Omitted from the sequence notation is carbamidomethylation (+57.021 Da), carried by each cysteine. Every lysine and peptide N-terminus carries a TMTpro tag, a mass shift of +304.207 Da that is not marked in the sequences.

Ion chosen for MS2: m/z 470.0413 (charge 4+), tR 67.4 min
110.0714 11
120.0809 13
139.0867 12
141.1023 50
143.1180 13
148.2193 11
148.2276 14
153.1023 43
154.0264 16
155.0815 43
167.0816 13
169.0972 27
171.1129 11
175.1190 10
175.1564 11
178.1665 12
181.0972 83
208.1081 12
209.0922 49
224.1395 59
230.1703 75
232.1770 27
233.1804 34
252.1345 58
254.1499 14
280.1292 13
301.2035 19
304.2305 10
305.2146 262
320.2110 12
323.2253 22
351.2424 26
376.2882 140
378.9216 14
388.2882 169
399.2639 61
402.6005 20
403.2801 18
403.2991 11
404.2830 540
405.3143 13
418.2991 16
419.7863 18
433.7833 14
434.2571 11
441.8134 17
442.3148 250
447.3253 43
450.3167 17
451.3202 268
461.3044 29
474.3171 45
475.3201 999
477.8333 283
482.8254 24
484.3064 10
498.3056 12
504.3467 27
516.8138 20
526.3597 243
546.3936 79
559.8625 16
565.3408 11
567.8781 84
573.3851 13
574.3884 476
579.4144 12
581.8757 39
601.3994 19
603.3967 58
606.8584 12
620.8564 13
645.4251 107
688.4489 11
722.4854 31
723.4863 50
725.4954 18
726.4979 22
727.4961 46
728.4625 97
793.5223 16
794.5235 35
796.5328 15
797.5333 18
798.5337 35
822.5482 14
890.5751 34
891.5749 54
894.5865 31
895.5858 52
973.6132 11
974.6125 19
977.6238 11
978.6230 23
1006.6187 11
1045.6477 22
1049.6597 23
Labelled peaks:
451.32	y1 +K
442.31	y2^2 +K
477.83	y3^2 +A
526.36	y4^2 +P
351.24	y4^3
404.28	b1 +V
475.32	b2 +A
574.39	b3 +V
645.43	b4 +A
567.88	y5-H3PO4^2
603.40	y6-H3PO4^2
688.45	y8-H3PO4^2
728.46	b5-H3PO4
376.29	a1
447.33	a2
546.39	a3
141.10	int PA-CO
143.12	int AV-CO
169.10	int PA
171.11	int AV
504.35	int AK
601.40	int PAK
305.21	cleaved tag
Sequences that fit:
1. VAVAT(+79.97)PAKK (0.99)
Mods: phosphorylation on T5 | Monoisotopic mass: 1876.1369 Da | Share of listed intensity explained: 68% | Backbone bonds with an ion: 8 of 8 | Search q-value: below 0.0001 | Protein match: Nucleolin (NCL, P19338) | Species: Homo sapiens | Residues the ladder does not order: none

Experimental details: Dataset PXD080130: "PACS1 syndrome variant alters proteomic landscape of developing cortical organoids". This sample is of Homo sapiens origin. Sample conditions: material: cortical organoids. Enzymatic digestion was performed using trypsin. Mass spectrometer: Orbitrap Fusion Lumos. Fragmentation method: HCD.